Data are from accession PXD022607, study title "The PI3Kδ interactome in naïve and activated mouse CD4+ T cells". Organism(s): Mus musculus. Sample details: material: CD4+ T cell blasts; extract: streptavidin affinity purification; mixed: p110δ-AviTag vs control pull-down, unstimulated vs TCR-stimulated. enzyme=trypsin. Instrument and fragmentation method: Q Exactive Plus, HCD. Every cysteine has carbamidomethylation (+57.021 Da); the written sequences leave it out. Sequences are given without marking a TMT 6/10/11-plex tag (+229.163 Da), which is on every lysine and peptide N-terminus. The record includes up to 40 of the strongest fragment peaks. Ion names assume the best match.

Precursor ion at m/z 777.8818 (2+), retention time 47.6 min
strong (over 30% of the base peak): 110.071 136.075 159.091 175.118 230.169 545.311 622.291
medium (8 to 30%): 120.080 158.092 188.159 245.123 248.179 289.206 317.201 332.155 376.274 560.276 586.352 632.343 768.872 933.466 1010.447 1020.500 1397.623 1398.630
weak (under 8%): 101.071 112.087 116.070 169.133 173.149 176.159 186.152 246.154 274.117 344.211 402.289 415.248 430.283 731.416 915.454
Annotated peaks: 175.12 [y(1)]; 622.29 [y(5)]; 1010.45 [y(9)]; 317.20 [b(1)]; 430.28 [b(2)]; 545.31 [b(3)]; 632.34 [b(4)]; 731.42 [b(5)]; 933.47 [b(7)]; 1020.50 [b(8)]; 158.09 [y(1)-NH3]; 245.12 [y(2)-NH3]; 332.16 [y(3)-NH3]; 915.45 [b(7)-H2O]; 289.21 [a(1)]; 402.29 [a(2)]; 768.87 [precursor-H2O++]; 274.12 [internal SW]; 112.09 [imm(R-NH3)]; 159.09 [imm(W)]; 230.17 [intact tag]
Peptide: SLDSVSDSWSSR, high
Mods: only the fixed ones
Chemical formula: C62[13C]4H104N17[15N]O25
Theoretical neutral mass: 1553.7525 Da
Precursor error: -2.2 ppm
Intensity explained: 66%
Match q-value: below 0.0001
Precursor neutral mass: 1553.749 Da